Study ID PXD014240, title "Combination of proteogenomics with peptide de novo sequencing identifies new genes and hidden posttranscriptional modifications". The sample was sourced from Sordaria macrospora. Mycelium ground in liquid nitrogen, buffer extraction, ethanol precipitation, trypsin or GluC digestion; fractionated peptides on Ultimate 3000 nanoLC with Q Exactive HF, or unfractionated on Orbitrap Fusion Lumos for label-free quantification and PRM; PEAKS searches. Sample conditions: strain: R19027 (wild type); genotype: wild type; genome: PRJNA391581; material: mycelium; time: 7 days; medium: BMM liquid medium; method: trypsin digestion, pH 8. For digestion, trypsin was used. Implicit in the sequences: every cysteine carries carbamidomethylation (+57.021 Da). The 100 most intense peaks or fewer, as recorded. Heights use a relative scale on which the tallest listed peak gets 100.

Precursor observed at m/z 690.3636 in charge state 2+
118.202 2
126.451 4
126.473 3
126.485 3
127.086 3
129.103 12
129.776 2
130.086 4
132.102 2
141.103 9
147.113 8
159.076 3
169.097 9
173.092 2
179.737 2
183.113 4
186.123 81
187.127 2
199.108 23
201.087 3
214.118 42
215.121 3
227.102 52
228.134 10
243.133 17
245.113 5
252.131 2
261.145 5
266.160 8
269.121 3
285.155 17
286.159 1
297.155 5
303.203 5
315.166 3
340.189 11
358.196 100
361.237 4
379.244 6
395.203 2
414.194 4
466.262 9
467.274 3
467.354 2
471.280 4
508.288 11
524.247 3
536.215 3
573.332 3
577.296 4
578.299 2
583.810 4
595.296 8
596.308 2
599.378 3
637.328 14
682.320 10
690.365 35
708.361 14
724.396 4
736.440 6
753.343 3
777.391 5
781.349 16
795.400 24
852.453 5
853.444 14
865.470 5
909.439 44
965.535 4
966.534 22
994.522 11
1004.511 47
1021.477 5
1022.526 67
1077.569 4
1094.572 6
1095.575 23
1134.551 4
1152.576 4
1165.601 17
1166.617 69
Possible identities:
#1 AGVSAEEHKIPEL 99%
Modified residues: none; Precursor error: +2.5 ppm; Matched intensity: 41%; Backbone bonds with an ion: 10 of 12; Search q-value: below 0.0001; Protein's organism: Sordaria macrospora; Order taken from the database: A1-V3
Labelled peaks:
- y1, 132.102
- b3, 228.134
- y2-18, 243.133
- y2, 261.145
- b4-18, 297.155
- b4, 315.166
- y3-18, 340.189
- y3, 358.196
- internal-HKI, 379.244
- internal-EHK, 395.203
- y4, 471.280
- internal-EHKI, 508.288
- internal-EEHK, 524.247
- y5, 599.378
- prec^2+, 690.365
- y6, 736.440
- b8, 781.349
- y7, 865.470
- b9, 909.439
- y8, 994.522
- b10-18, 1004.511
- b10, 1022.526
- y10, 1152.576
Probably co-isolated: NVAELEKEYGVK/2 at m/z 689.86, with y1 147.113, b2 214.118, b3 285.155, y3 303.203, b4 414.194, y4 466.262, y8 965.535, y9 1094.572, y10 1165.601